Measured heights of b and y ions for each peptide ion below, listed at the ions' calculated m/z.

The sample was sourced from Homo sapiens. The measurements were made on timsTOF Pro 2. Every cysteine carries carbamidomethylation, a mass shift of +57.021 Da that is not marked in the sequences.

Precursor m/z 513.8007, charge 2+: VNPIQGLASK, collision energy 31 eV
305.18 29 y3
311.17 22 b3
418.27 23 y4
424.26 8 b4
475.29 30 y5
552.31 24 b5
603.35 100 y6
716.43 26 y7
813.48 86 y8
927.53 21 y9

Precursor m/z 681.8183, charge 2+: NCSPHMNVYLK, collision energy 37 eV
275.08 99 b2
423.26 89 y3
767.41 25 y6
841.31 63 b7
1001.52 73 y8
1088.56 93 y9
1103.44 100 b9

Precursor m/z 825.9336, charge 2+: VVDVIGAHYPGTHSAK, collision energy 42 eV
314.17 100 b3
413.24 36 b4
442.24 78 y4
526.32 50 b5
543.29 48 y5
583.34 7 b6
654.38 6 b7
697.36 46 y7
791.44 35 b8
860.43 58 y8
954.50 28 b9
997.48 55 y9
1051.56 31 b10
1068.52 45 y10
1108.58 42 b11
1125.54 41 y11
1238.63 27 y12
1337.70 33 y13
1346.69 38 b13
1452.72 31 y14

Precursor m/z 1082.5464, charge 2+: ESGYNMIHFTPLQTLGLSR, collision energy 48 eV
551.21 46 b5
682.25 62 b6
795.33 50 b7
887.53 76 y8
932.39 24 b8
984.58 86 y9
1079.46 26 b9
1085.63 98 y10
1180.51 71 b10
1232.70 100 y11
1369.76 71 y12

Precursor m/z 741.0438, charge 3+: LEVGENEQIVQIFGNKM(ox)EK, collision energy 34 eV
243.13 82 b2
342.20 50 b3
435.21 55 y7^2+
605.32 72 y10^2+
642.31 44 b6
790.41 58 y13^2+
899.41 50 b8
940.46 100 y16^2+
973.49 52 b17^2+
982.50 60 y8
990.00 48 y17^2+
1038.01 79 b18^2+
1054.52 64 y18^2+
1110.56 34 y9

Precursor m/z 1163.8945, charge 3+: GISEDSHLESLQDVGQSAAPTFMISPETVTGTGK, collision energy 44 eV
204.13 49 y2
362.20 18 y4
387.19 38 b4
463.25 30 y5
663.37 48 y7
726.31 48 b7
755.85 82 b14^2+
783.40 63 y15^2+
784.37 78 b15^2+
818.92 97 y16^2+
839.39 39 b8
848.39 51 b16^2+
854.43 67 y17^2+
889.46 46 y9
891.91 40 b17^2+
897.95 54 y18^2+
927.43 34 b18^2+
961.98 63 y19^2+
962.95 49 b19^2+
968.43 45 b9
976.49 100 y10
990.49 69 y20^2+
1011.47 34 b20^2+
1040.03 52 y21^2+
1055.46 37 b10
1062.00 34 b21^2+
1089.58 33 y11
1135.53 61 b22^2+
1161.57 35 y23^2+
1168.55 18 b11
1201.05 27 b23^2+
1220.62 33 y12
1257.59 67 b24^2+
1296.61 26 b12
1301.11 49 b25^2+
1367.69 18 y13
1464.68 28 b28^2+
1468.74 18 y14
1510.70 10 b14
1514.22 31 b29^2+
1565.79 17 y15
1636.83 23 y16

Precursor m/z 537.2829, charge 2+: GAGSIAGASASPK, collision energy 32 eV
244.17 27 y2
273.12 55 b4
331.20 55 y3
386.20 65 b5
489.27 47 y5
560.30 57 y6
617.33 63 y7
688.36 100 y8
801.45 54 y9
888.48 33 y10
945.50 46 y11

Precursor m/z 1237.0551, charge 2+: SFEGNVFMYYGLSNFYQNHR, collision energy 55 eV
312.18 38 y2
421.17 72 b4
535.21 76 b5
554.28 52 y4
634.28 92 b6
717.34 67 y5
781.35 92 b7
864.41 41 y6
912.39 66 b8
978.45 38 y7
1065.49 19 y8
1235.59 45 y10
1238.52 100 b10
1408.62 18 b12
1495.66 8 b13

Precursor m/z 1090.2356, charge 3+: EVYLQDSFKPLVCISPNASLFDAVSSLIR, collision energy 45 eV
488.32 59 y4
505.27 77 b4
575.35 77 y5
633.32 36 b5
710.38 46 b12^2+
745.40 70 y14^2+
745.46 45 y7
748.35 20 b6
788.92 100 y15^2+
790.39 97 b13^2+
835.38 69 b7
845.46 63 y16^2+
860.48 46 y8
890.45 73 b15^2+
996.00 82 b17^2+
1007.55 21 y9
1031.52 59 b18^2+
1075.04 56 b19^2+
1080.08 69 y20^2+
1110.55 72 b9
1120.64 16 y10
1144.13 67 y21^2+
1207.67 36 y11
1278.71 43 y12
1382.72 60 y25^2+
1419.75 7 b12
1489.80 16 y14

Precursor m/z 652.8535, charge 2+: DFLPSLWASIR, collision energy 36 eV
263.10 74 b2
376.19 50 b3
446.27 41 y4
632.35 30 y5
673.36 27 b6
745.44 29 y6
832.47 69 y7
929.52 100 y8
1042.60 24 y9